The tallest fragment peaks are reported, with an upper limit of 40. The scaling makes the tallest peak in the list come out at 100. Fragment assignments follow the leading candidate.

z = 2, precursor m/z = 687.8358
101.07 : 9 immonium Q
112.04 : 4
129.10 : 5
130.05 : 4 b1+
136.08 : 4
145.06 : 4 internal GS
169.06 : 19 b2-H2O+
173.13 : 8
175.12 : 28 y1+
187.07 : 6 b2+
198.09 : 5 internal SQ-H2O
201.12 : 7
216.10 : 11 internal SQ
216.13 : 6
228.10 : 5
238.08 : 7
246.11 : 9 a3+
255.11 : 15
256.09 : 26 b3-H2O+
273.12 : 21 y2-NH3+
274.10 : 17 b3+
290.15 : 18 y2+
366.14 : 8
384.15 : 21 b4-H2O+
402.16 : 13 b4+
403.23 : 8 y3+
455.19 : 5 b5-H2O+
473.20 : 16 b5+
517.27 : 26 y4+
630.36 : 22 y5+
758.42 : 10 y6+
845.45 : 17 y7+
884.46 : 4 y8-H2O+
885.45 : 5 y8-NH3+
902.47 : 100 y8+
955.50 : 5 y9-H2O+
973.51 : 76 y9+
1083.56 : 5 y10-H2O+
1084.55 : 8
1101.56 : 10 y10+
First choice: (+42.01)-SGSQAGSQLNIDR
Probability: 0.99
Could also be: nothing close
Molecular formula: C54H91N19O23; Calculated mass: 1373.6535 Da; Error: +2.6 ppm

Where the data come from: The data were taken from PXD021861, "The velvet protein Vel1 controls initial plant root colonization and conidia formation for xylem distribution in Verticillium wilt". Organism(s): Verticillium dahliae JR2. Recorded for this sample: strain: JR2; material: mycelium; medium: potato dextrose medium; time: 72 h growth; extract: GFP-Trap affinity pull-down. The proteins underwent trypsin digestion. The peptides were measured on Q Exactive HF. Note that fragments of known charge are reported as if singly charged.